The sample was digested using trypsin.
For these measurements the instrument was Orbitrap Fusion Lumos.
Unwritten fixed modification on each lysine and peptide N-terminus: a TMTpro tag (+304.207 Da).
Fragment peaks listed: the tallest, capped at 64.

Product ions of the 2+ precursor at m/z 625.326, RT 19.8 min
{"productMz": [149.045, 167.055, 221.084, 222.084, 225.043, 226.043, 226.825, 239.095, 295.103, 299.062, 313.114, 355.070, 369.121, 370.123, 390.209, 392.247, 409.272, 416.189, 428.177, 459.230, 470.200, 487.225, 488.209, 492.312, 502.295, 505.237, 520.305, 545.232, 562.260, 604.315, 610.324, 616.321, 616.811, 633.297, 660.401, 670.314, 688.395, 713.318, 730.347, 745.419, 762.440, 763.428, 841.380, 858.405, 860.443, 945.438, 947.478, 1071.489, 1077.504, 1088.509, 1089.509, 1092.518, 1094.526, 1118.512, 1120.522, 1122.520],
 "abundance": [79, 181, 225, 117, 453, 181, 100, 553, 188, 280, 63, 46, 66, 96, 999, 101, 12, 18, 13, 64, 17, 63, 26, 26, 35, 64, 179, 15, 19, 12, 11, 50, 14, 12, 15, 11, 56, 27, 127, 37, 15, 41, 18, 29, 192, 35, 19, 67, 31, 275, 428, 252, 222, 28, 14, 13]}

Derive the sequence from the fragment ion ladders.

The neutral mass of the precursor (m/z 625.326, 2+) is 1248.637 Da.

Start at 19.018 (water plus a proton) and follow the y series from the C-terminus:
y(n) 390.209: +371.191 = an unassigned stretch
y(n) 505.237: +115.028 = a mass that would fit D
y(n) 562.260: +57.023 = G
y(n) 633.297: +71.037 = A
y(n) 730.347: +97.050 = P
y(n) 858.405: +128.058 = Q
Between the last y ion and the whole peptide (MH+): 391.24 = S with the terminal +304.21

b ladder (N-terminus first), start = proton (1.007):
b1 392.247: +391.240 = S with the terminal +304.21
b2 520.305: +128.058 = Q
b4 688.395: +168.090 = a gap consistent with A + P
b5 745.419: +57.024 = G
b6 860.443: +115.024 = a mass that would fit D
b7 947.478: +87.035 = S
End of the b ladder to MH+ - H2O: 284.16 = a gap consistent with Q + R

That gives SQPAG{115.024}S{284.16}; these steps do not settle the rest.

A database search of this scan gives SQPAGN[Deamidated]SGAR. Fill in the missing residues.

The gap of 115.024 is N[Deamidated], calculated 115.027.
The gap of 284.16 is GAR, calculated 284.160.
Its calculated mass is 1248.638 Da, and the precursor gives 1248.637.

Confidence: 0.99
Matched peaks: {"y(4)": 390.21, "b(6)": 860.44, "b(2)": 520.31, "y(8)": 730.35, "b(1)": 392.25, "y(5)": 505.24, "y(5)-H2O": 487.23, "b(4)": 688.40, "parent-H2O++": 616.32, "b(5)": 745.42, "b(2)-H2O": 502.30, "y(9)": 858.41, "y(8)-NH3": 713.32, "y(5)-NH3": 488.21, "a(2)": 492.31, "y(6)": 562.26, "b(7)": 947.48, "y(9)-NH3": 841.38, "a(4)": 660.40, "y(6)-NH3": 545.23, "parent-NH3++": 616.81, "internal PAGN[Deamidated]S": 428.18, "y(7)": 633.30}